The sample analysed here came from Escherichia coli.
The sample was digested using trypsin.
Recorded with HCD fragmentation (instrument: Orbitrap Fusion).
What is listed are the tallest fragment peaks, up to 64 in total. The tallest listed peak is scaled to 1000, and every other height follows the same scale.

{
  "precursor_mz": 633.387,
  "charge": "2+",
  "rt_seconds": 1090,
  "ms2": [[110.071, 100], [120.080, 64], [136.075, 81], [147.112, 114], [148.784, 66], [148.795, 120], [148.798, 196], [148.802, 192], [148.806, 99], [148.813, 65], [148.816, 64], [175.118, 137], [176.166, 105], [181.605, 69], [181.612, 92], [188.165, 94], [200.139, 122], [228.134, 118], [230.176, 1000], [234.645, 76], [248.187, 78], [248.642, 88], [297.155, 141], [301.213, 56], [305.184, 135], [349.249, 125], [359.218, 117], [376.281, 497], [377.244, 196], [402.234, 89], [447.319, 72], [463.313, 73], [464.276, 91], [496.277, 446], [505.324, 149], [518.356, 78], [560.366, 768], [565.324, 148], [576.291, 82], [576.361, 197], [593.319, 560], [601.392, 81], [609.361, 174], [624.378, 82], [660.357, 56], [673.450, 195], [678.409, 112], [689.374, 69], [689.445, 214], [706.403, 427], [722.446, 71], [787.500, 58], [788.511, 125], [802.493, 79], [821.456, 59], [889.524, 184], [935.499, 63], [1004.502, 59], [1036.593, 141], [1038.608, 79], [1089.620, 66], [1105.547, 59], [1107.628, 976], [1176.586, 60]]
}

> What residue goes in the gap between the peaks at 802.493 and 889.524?
The difference is 87.031, which corresponds to serine (S), residue mass 87.032.

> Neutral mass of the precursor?
A neutral mass of 1264.759 Da follows from (m/z − 1.00728) × 2.

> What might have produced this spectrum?
  (tmt)-FSELPSK(tmt) | 99%

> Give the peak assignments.
376.281 -> y(1), 463.313 -> y(2), 560.366 -> y(3), 673.450 -> y(4), 802.493 -> y(5), 889.524 -> y(6), 377.244 -> b(1), 464.276 -> b(2), 593.319 -> b(3), 706.403 -> b(4), 349.249 -> a(1), 565.324 -> a(3), 678.409 -> a(4), 624.378 -> parent-H2O++, 120.080 -> F immonium